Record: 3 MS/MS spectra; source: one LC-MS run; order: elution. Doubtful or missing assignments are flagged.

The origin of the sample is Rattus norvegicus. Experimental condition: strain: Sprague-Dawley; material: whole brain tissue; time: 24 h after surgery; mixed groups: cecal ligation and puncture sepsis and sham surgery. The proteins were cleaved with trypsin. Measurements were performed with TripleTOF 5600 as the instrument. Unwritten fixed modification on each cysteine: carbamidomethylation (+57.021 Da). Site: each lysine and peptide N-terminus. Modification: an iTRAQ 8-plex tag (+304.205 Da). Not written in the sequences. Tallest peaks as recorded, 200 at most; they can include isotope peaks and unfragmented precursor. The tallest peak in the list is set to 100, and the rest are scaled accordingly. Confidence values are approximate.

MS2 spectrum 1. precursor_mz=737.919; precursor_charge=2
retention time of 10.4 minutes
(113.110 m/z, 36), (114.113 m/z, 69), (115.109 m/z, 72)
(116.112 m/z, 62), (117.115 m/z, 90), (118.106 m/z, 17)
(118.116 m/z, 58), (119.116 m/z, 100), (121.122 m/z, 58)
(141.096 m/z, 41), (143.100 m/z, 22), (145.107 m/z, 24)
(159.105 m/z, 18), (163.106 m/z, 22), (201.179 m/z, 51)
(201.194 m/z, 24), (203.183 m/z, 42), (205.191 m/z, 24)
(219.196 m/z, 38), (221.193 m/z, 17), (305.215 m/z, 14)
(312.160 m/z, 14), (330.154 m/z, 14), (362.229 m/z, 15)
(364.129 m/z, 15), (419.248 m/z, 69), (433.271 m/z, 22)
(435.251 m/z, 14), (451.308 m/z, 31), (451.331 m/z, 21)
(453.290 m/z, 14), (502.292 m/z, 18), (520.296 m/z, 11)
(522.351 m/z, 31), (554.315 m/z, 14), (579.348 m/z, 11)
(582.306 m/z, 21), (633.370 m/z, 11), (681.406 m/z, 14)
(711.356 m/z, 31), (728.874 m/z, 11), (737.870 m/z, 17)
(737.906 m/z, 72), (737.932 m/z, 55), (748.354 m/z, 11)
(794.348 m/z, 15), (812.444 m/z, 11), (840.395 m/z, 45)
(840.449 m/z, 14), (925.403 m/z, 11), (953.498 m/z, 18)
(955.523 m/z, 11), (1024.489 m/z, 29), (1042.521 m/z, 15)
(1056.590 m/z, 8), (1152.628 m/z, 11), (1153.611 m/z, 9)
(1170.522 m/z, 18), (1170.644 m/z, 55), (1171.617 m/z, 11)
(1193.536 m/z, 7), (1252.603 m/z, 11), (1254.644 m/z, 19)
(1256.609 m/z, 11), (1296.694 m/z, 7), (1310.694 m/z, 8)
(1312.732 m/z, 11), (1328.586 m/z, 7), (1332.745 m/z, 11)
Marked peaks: no ion series assigned
Peptide candidates: unassigned
Observed mass: 1473.823 Da

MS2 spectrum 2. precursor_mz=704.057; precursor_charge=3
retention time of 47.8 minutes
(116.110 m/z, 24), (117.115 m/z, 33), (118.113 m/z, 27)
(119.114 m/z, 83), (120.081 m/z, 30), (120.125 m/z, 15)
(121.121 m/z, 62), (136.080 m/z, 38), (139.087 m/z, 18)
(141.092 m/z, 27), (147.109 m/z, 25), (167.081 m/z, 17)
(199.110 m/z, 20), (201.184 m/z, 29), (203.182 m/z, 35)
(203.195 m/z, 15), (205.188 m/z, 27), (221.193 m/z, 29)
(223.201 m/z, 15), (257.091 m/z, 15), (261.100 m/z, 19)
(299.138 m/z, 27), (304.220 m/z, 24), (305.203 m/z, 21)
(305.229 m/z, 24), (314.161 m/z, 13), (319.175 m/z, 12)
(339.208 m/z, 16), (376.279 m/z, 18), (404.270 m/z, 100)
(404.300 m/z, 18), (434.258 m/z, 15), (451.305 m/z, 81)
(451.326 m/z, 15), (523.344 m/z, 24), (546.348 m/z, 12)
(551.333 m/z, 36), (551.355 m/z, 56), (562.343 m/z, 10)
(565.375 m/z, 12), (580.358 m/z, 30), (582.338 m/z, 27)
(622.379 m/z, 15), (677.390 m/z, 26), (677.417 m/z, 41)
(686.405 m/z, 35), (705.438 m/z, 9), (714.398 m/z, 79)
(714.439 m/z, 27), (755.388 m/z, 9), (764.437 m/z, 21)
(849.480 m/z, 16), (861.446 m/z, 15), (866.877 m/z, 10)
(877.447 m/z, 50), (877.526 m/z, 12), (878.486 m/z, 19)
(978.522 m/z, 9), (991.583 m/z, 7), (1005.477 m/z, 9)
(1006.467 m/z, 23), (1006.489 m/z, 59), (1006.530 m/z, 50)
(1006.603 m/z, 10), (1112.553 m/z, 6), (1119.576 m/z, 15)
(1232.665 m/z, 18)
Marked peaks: no ion series assigned
Peptide candidates: no peptide assigned
Observed mass: 2109.149 Da

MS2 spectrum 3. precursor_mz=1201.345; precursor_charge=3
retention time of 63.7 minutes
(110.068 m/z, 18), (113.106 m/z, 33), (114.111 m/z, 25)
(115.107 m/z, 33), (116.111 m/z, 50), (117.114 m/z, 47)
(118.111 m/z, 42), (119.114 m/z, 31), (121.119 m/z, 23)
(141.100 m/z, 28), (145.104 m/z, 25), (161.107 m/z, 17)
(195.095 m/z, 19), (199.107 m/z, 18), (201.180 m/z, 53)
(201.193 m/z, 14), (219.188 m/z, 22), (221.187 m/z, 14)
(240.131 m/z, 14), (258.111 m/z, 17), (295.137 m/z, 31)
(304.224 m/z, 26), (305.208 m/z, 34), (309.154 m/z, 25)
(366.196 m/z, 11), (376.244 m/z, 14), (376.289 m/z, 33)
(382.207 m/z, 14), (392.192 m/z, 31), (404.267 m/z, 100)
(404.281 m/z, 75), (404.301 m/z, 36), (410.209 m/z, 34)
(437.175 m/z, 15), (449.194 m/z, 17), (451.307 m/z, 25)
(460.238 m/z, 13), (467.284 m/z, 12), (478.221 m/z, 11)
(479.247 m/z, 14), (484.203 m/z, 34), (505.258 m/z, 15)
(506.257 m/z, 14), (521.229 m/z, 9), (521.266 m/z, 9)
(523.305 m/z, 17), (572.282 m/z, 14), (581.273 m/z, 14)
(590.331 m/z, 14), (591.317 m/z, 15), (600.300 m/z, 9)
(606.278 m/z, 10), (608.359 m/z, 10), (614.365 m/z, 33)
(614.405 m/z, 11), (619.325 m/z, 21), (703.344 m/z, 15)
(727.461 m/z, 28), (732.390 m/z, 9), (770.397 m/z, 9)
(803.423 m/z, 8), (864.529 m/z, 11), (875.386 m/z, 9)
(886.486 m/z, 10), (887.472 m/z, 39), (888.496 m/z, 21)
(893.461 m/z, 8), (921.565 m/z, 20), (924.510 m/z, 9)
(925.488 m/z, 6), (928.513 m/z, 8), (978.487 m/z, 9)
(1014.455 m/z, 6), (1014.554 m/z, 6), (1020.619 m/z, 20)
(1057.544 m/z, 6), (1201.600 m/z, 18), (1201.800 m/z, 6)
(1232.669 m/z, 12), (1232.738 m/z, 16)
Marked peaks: no ion series assigned
Peptide candidates: not identified
Observed mass: 3601.013 Da